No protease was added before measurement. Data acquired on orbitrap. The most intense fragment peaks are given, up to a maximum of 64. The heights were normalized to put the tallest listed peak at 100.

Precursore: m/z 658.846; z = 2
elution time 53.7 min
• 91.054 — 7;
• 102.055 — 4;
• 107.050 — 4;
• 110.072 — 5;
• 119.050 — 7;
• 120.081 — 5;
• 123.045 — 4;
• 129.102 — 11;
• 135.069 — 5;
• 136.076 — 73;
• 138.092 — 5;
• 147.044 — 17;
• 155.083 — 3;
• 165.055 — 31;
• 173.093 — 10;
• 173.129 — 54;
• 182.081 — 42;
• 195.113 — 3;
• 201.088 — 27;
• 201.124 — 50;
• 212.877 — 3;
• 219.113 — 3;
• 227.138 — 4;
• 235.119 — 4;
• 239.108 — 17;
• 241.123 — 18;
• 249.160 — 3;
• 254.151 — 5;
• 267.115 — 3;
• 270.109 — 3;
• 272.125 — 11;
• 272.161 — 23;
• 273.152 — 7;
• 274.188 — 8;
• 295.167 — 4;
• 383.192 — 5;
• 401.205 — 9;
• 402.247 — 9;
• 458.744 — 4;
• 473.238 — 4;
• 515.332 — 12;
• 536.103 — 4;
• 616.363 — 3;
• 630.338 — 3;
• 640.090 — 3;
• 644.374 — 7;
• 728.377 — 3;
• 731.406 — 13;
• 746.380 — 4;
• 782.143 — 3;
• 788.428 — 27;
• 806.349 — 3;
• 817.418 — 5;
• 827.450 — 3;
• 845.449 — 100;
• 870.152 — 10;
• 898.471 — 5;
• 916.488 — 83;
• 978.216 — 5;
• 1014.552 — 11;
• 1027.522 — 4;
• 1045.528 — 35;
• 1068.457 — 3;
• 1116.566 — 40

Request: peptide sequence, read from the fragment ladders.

A neutral mass of 1315.677 Da follows from the precursor at m/z 658.846 with charge 2+.

y fragments, read from the C-terminus, starting with one water and one proton (19.018):
y2 274.188: +255.170 = a gap that may be R + V (this step gives no order)
y3 402.247: +128.059 = Q
y4 515.332: +113.085 = L/I
y5 644.374: +129.042 = E
y6 731.406: +87.032 = S
y7 788.428: +57.022 = G
y8 845.449: +57.021 = G
y9 916.488: +71.039 = A
y10 1045.528: +129.040 = E
y11 1116.566: +71.038 = A
The last y ion falls 200.12 short of MH+, which corresponds to a gap that may be L/I + S, or T + V (this step gives no order)

The b ions, taken from the N-terminus, build up from a proton (1.007):
b2 201.124: +200.117 = a gap that may be L/I + S, or T + V (this step gives no order)
b3 272.161: +71.037 = A
b4 401.205: +129.044 = E

Together the steps give [gap 200.117]AEAGGSELQ[gap 255.170], with each open stretch written as its mass. Mass does not tell L from I, so L stands for either.

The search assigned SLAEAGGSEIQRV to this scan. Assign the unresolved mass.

SL weighs 200.116, for the gap of 200.117.
RV weighs 255.170, for the gap of 255.170.
The peptide's calculated mass is 1315.673 Da.

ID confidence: very strong, 99%
Assigned peaks: 102.055: immonium E, 173.093: AE-CO internal, 173.129: a_2+, 201.088: AE internal, 201.124: b_2+, 254.151: b_3-H2O+, 272.125: AEA internal, 272.161: b_3+, 274.188: y_2+, 383.192: b_4-H2O+, 401.205: b_4+, 402.247: y_3+, 458.744: y_9++, 515.332: y_4+, 644.374: y_5+, 731.406: y_6+, 788.428: y_7+, 845.449: y_8+, 898.471: y_9-H2O+, 916.488: y_9+, 1027.522: y_10-H2O+, 1045.528: y_10+, 1116.566: y_11+